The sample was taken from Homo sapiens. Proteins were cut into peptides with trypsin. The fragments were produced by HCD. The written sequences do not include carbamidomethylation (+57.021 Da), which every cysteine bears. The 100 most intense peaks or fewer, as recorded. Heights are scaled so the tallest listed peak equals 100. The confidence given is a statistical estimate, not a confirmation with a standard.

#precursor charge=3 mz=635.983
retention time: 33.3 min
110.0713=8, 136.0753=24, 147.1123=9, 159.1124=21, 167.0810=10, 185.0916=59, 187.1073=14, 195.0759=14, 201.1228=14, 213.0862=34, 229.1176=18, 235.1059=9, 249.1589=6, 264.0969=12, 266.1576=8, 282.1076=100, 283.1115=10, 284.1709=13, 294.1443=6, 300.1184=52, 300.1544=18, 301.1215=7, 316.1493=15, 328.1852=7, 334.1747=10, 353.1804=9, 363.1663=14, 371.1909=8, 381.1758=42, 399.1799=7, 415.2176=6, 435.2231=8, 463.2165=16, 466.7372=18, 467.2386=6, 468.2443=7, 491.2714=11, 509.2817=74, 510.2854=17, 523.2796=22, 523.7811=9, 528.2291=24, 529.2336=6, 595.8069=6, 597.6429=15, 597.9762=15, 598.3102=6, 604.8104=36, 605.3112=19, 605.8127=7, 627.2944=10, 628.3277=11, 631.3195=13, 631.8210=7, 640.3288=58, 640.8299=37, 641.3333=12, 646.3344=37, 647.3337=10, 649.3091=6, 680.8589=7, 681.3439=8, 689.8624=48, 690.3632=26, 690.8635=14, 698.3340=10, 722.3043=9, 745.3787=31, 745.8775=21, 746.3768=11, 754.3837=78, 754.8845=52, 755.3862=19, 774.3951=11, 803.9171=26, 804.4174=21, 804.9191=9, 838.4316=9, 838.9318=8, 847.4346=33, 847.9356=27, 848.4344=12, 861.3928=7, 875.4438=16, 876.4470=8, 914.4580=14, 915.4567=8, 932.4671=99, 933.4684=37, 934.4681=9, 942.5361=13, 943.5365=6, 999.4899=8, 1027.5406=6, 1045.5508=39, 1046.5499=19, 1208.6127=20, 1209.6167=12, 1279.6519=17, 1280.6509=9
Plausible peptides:
1) DPSVEVAYIGTQHPQHK - 0.99
Chemical formula: C84H128N24O27
Monoisotopic mass: 1904.9381 Da
Matched intensity: 93%
Bonds covered: 15 of 16
Source protein: Trans-1,2-dihydrobenzene-1,2-diol dehydrogenase (DHDH, Q9UQ10)
Precursor neutral mass: 1904.927 Da
Order taken from the database: P14-Q15
Fragment matches: 147.1123: y1 | 284.1709: y2 | 509.2817: y4 | 646.3344: y5 | 774.3951: y6 | 875.4438: y7 | 932.4671: y8 | 466.7372: y8++ | 1045.5508: y9 | 523.2796: y9++ | 1208.6127: y10 | 604.8104: y10++ | 1279.6519: y11 | 640.3288: y11++ | 689.8624: y12++ | 754.3837: y13++ | 803.9171: y14++ | 847.4346: y15++ | 597.6429: y16+++ | 213.0862: b2 | 300.1184: b3 | 528.2291: b5 | 627.2944: b6 | 698.3340: b7 | 861.3928: b8 | 491.2714: y4-H2O | 914.4580: y8-H2O | 1027.5406: y9-H2O | 595.8069: y10-H2O++ | 631.3195: y11-H2O++ | 680.8589: y12-H2O++ | 681.3439: y12-NH3++ | 745.3787: y13-H2O++ | 838.4316: y15-H2O++ | 195.0759: b2-H2O | 282.1076: b3-H2O | 381.1758: b4-H2O | 185.0916: a2 | 159.1124: internal-SV-CO | 187.1073: internal-SV | 201.1228: internal-VE-CO | 229.1176: internal-VE | 235.1059: internal-AY | 300.1544: internal-EVA | 316.1493: internal-SVE | 328.1852: internal-VEV | 334.1747: internal-VAY | 415.2176: internal-SVEV | 435.2231: internal-YIGT | 463.2165: internal-EVAY | 110.0713: H immonium | 136.0753: Y immonium | 283.1115: b3-H2O isotope | 301.1215: b3 isotope | 467.2386: y8++ isotope | 510.2854: y4 isotope | 523.7811: y9++ isotope | 529.2336: b5 isotope | 597.9762: y16+++ isotope | 598.3102: y16+++ 2nd isotope | 605.3112: y10++ isotope | 605.8127: y10++ 2nd isotope | 631.8210: y11-H2O++ isotope | 640.8299: y11++ isotope | 641.3333: y11++ 2nd isotope | 647.3337: y5 isotope | 690.3632: y12++ isotope | 690.8635: y12++ 2nd isotope | 745.8775: y13-H2O++ isotope | 746.3768: y13-H2O++ 2nd isotope | 754.8845: y13++ isotope | 755.3862: y13++ 2nd isotope | 804.4174: y14++ isotope | 804.9191: y14++ 2nd isotope | 838.9318: y15-H2O++ isotope | 847.9356: y15++ isotope | 848.4344: y15++ 2nd isotope | 876.4470: y7 isotope | 915.4567: y8-H2O isotope | 933.4684: y8 isotope | 934.4681: y8 2nd isotope | 1046.5499: y9 isotope | 1209.6167: y10 isotope | 1280.6509: y11 isotope